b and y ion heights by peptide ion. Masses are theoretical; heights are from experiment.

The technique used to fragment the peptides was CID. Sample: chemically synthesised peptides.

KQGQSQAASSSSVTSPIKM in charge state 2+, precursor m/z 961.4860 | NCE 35
278.1533	30	y2
314.1823	12	b3
391.2374	16	y3
442.2408	18	b4
443.7225	5	b9²⁺
488.2901	231	y4
529.2729	56	b5
562.2868	16	y11²⁺
574.2706	9	b12²⁺
575.3221	132	y5
597.8054	3	y12²⁺
633.3239	17	y13²⁺
657.3315	79	b6
674.3286	28	b14²⁺
676.3698	244	y6
697.3532	13	y14²⁺
728.3686	139	b7
766.3710	8	b16²⁺
775.4382	96	y7
799.4057	197	b8
804.8985	62	y16²⁺
822.9130	84	b17²⁺
833.4092	68	y17²⁺
862.4703	124	y8
886.4377	167	b9
886.9605	167	b18²⁺
897.4385	999	y18²⁺
949.5023	117	y9
973.4697	38	b10
1036.5343	187	y10
1060.5018	50	b11
1123.5664	334	y11
1147.5338	49	b12
1194.6035	249	y12
1246.6022	166	b13
1265.6406	281	y13
1347.6499	213	b14
1393.6991	87	y14
1434.6819	372	b15
1480.7312	141	y15
1531.7347	14	b16
1608.7898	18	y16
1644.8187	74	b17
1665.8113	132	y17
1772.9137	2	b18
1793.8698	2	y18

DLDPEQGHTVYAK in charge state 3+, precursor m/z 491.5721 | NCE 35
147.1128	10	y1
191.1103	2	y3²⁺
218.1499	8	y2
229.1183	999	b2
240.6445	4	y4²⁺
291.1683	3	y5²⁺
344.1452	853	b3
359.6978	13	y6²⁺
381.2133	37	y3
388.2085	43	y7²⁺
441.1980	19	b4
446.6934	16	b8²⁺
452.2378	48	y8²⁺
480.2816	143	y4
497.2173	4	b9²⁺
516.7591	30	y9²⁺
546.7515	9	b10²⁺
570.2406	14	b5
581.3293	26	y5
628.2831	37	b11²⁺
663.8017	16	b12²⁺
679.3409	34	y12²⁺
698.2991	11	b6
718.3882	7	y6
755.3206	9	b7
775.4097	14	y7
892.3795	1	b8
903.4683	12	y8
993.4272	1	b9
1032.5109	2	y9
1092.4956	1	b10

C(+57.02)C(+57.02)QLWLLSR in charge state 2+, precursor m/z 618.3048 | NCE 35
175.1190	112	y1
262.1510	999	y2
321.0686	36	b2
337.7029	20	y5²⁺
375.2350	559	y3
394.2449	56	y6²⁺
449.1272	99	b3
458.2742	84	y7²⁺
488.3191	782	y4
538.2895	310	y8²⁺
674.3984	277	y5
748.2905	173	b5
787.4825	25	y6
861.3746	207	b6
915.5411	6	y7
974.4587	327	b7
1061.4907	182	b8

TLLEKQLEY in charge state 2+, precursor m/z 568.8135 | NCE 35
182.0812	334	y1
215.1390	339	b2
293.1840	237	b5²⁺
311.1237	112	y2
328.2231	98	b3
357.2133	7	b6²⁺
405.2056	14	y6²⁺
413.7553	18	b7²⁺
424.2078	82	y3
457.2657	133	b4
461.7477	292	y7²⁺
478.2766	610	b8²⁺
518.2897	29	y8²⁺
552.2664	52	y4
585.3607	32	b5
680.3614	179	y5
713.4192	91	b6
809.4039	350	y6
826.5033	430	b7
922.4880	837	y7
955.5459	999	b8
1035.5721	1	y8

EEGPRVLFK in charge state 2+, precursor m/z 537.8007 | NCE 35
259.0925	36	b2
285.1375	1	b5²⁺
294.1812	308	y2
316.1139	3	b3
334.6718	1	b6²⁺
380.2474	24	y6²⁺
391.2138	16	b7²⁺
407.2653	81	y3
408.7581	999	y7²⁺
413.1667	1	b4
464.7480	120	b8²⁺
473.2794	645	y8²⁺
506.3337	50	y4
569.2678	33	b5
662.4348	8	y5
668.3362	67	b6
759.4875	50	y6
781.4203	493	b7
816.5090	216	y7
928.4887	622	b8
945.5516	25	y8

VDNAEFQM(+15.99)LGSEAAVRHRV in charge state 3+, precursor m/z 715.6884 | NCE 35
206.1268	1	y3²⁺
215.1026	11	b2
274.1874	3	y2
284.1773	18	y4²⁺
329.1456	39	b3
333.7115	2	y5²⁺
369.2301	12	y6²⁺
400.1827	48	b4
404.7487	21	y7²⁺
411.2463	9	y3
469.2700	17	y8²⁺
512.7859	69	y9²⁺
529.2253	55	b5
541.2967	181	y10²⁺
567.3474	3	y4
597.8387	81	y11²⁺
666.4158	10	y5
671.3564	154	y12²⁺
676.2937	61	b6
735.3857	383	y13²⁺
737.4529	2	y6
804.3522	16	b7
808.9199	584	y14²⁺
867.9094	5	b16²⁺
873.4412	999	y15²⁺
908.9598	381	y16²⁺
936.4389	7	b17²⁺
951.3876	8	b8
965.9813	338	y17²⁺
1014.4894	24	b18²⁺
1023.4947	165	y18²⁺
1024.5647	36	y9
1064.4717	10	b9
1081.5861	1	y10
1121.4932	3	b10
1194.6702	1	y11
1208.5253	1	b11
1337.5677	1	b12
1408.6050	1	b13
1479.6421	1	b14
1578.7104	1	b15

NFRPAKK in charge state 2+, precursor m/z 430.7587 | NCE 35
147.1128	138	y1
222.1525	3	y4²⁺
258.1399	6	b4²⁺
262.1186	26	b2
275.2078	17	y2
300.2030	16	y5²⁺
346.2449	6	y3
357.7059	59	b6²⁺
373.7372	43	y6²⁺
418.2197	101	b3
443.2976	51	y4
515.2725	9	b4
586.3096	68	b5
599.3987	67	y5
714.4045	999	b6
746.4672	8	y6

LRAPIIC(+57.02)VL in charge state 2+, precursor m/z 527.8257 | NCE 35
231.1703	55	y2
270.1924	19	b2
276.1868	1	b5²⁺
332.7289	3	b6²⁺
341.2296	14	b3
391.2010	128	y3
412.7442	107	b7²⁺
438.2823	3	b4
462.2784	999	b8²⁺
504.2850	59	y4
551.3664	68	b5
617.3691	1	y5
664.4504	196	b6
714.4219	11	y6
785.4590	36	y7
824.4811	148	b7
923.5495	51	b8
941.5601	1	y8